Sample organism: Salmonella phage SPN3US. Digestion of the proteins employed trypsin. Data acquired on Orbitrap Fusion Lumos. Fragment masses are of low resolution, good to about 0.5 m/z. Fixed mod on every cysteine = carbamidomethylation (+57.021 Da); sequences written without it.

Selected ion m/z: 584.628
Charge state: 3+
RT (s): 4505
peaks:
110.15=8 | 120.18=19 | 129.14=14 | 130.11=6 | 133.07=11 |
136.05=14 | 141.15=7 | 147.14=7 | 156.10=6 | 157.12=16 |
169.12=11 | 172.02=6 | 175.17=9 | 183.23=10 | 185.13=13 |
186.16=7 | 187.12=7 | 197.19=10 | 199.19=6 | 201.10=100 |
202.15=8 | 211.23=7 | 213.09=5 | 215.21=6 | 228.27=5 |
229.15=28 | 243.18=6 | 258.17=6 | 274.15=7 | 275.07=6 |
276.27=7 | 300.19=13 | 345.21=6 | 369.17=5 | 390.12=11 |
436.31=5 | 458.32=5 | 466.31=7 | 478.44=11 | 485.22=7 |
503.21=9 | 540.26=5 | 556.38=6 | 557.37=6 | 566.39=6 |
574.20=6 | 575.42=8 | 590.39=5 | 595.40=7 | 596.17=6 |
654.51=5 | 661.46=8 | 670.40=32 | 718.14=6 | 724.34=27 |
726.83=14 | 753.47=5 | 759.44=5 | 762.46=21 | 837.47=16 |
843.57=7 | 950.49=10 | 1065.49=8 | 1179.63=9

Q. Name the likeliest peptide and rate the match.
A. DIALCNDLIEEYRK (very high, 99%)

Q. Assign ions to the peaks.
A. 129.14 y1-H2O, 136.05 imm(Y), 147.14 y1, 201.10 a2, 211.23 b2-H2O, 229.15 b2, 300.19 b3, 458.32 b8++, 466.31 y3, 590.39 y9++, 595.40 y4, 661.46 y10-H2O++, 670.40 y10++, 724.34 y5, 726.83 y11++, 753.47 y12-H2O++, 762.46 y12++, 837.47 y6, 950.49 y7, 1065.49 y8, 1179.63 y9

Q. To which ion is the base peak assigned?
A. m/z 201.10 corresponds to a2, i.e. the first 2 residues (DI), charge 1+, minus CO.